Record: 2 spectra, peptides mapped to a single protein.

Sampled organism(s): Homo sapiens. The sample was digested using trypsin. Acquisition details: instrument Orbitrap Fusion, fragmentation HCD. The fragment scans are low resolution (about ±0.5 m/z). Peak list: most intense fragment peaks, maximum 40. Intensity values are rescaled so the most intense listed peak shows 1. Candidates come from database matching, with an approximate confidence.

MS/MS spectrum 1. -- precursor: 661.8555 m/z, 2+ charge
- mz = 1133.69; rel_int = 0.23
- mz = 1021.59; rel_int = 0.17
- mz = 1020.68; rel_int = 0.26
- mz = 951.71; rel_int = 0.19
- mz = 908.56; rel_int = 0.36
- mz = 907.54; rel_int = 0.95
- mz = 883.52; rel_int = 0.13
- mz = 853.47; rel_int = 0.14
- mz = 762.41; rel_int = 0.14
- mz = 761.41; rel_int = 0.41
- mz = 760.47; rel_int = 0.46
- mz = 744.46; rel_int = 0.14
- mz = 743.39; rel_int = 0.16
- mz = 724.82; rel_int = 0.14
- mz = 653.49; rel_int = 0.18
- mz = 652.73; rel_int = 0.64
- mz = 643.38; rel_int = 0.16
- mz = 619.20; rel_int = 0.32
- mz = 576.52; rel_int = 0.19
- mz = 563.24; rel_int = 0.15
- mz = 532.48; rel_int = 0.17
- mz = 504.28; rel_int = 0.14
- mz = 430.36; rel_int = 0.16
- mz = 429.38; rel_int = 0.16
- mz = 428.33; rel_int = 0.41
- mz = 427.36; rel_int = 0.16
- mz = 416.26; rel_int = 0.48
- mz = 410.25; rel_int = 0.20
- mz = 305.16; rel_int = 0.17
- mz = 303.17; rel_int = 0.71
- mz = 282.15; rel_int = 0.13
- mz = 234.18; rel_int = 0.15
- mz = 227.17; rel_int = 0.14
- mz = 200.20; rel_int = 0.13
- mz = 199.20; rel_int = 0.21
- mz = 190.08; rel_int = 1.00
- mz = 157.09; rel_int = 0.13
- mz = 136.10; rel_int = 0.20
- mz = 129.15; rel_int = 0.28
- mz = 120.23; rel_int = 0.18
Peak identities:
  234.18 y2 +SK
  305.16 y3 +A
  532.48 y5 +QV
  760.47 y7 +VE
  907.54 y8 +F
  1020.68 y9 +L
  1133.69 y10 +L
  190.08 b1 +[Acetyl]-M[Oxidation]
  303.17 b2 +L
  416.26 b3 +L
  563.24 b4 +F
  129.15 y1-H2O
  643.38 y6-H2O
  743.39 y7-NH3
  652.73 prec-H2O(2+)
  120.23 imm. F
  908.56 y8 13C
  1021.59 y9 13C
First choice: [Acetyl]-M[Oxidation]LLFVEQVASK - 99%

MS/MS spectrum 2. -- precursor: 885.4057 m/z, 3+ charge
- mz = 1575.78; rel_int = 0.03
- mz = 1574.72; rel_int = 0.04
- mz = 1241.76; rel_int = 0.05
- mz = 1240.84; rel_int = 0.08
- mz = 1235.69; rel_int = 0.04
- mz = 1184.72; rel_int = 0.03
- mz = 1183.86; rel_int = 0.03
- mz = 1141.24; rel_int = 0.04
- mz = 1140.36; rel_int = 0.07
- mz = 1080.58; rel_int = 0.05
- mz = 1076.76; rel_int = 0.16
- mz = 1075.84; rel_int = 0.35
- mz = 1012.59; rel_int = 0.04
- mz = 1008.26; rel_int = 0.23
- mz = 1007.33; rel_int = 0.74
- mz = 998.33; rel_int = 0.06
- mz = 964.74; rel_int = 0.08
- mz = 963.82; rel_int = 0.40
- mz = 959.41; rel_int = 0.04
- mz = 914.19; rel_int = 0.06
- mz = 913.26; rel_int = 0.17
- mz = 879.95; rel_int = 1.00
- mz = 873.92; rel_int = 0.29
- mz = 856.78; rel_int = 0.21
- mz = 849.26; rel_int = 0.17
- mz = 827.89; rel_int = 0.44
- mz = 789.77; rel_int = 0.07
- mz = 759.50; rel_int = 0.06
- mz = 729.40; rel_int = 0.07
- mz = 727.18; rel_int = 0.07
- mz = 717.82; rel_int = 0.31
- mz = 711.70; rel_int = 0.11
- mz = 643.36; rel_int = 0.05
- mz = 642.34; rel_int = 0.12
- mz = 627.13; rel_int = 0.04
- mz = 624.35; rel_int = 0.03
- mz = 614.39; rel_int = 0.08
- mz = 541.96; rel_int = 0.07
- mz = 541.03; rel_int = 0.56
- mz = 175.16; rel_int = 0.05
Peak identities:
  1080.58 y9
  541.03 y9(2+)
  627.13 y11(2+) +GD
  727.18 y13(2+) +SL
  913.26 y17(2+)
  963.82 y18(2+) +T
  1007.33 y19(2+) +S
  1075.84 y20(2+) +H
  1140.36 y21(2+) +E
  1183.86 y22(2+) +S
  856.78 y25(3+) +SGG
  642.34 b7
  729.40 b8 +S
  959.41 b10 +TE
  1574.72 b17
  1235.69 y11-NH3
  624.35 b7-H2O
  614.39 a7
  711.70 y20-H2O(3+) or y20-NH3(3+)
  717.82 y20(3+) or y13-H2O(2+)
  643.36 b7 13C
  1575.78 b17 13C
First choice: SSGGSEHSTEGSVSLGDGQLNRYSSR - 99%

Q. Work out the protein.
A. La-related protein 4 (LARP4, Q71RC2).

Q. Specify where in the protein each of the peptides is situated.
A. MLLFVEQVASK (1-11), SSGGSEHSTEGSVSLGDGQLNRYSSR (381-406).

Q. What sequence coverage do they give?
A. The peptides include 37 of the 724 residues of the protein (5%).